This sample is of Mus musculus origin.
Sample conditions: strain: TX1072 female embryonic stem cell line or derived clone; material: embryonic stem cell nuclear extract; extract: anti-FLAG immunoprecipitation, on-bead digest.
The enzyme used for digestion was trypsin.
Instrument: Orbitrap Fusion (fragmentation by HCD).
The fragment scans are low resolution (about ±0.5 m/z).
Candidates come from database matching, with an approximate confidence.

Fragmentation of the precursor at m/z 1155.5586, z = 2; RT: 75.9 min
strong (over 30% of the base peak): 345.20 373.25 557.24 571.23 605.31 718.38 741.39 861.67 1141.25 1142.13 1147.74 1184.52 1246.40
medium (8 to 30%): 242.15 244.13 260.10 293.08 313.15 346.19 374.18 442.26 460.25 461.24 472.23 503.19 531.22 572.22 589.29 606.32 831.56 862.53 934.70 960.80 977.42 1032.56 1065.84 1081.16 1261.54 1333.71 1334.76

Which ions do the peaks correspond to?
| m/z | ion |
|---|---|
| 461.24 | y4 |
| 605.31 | y6 |
| 718.38 | y7 |
| 831.56 | y8 |
| 1032.56 | y10 |
| 1147.74 | y11 |
| 1333.71 | y13 |
| 861.67 | y17++ |
| 244.13 | b3 |
| 460.25 | b5 |
| 589.29 | b6 |
| 977.42 | b10 |
| 531.22 | y5-NH3 |
| 313.15 | b4-H2O |
| 442.26 | b5-H2O |
| 571.23 | b6-H2O |
| 572.22 | b6-H2O M+1 |
| 606.32 | y6 M+1 |
| 1334.76 | y13 M+1 |

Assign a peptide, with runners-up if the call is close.
AATSEEPSGFSVDSNLLGSLNSK [near certain, 99%]

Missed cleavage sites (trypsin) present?
No, none.

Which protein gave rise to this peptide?
Rho guanine nucleotide exchange factor 17 (Arhgef17, Q80U35), residues 737 to 759.

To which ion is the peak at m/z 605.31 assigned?
What appears at m/z 605.31 is y6, namely the last 6 residues (GSLNSK), charge 1+.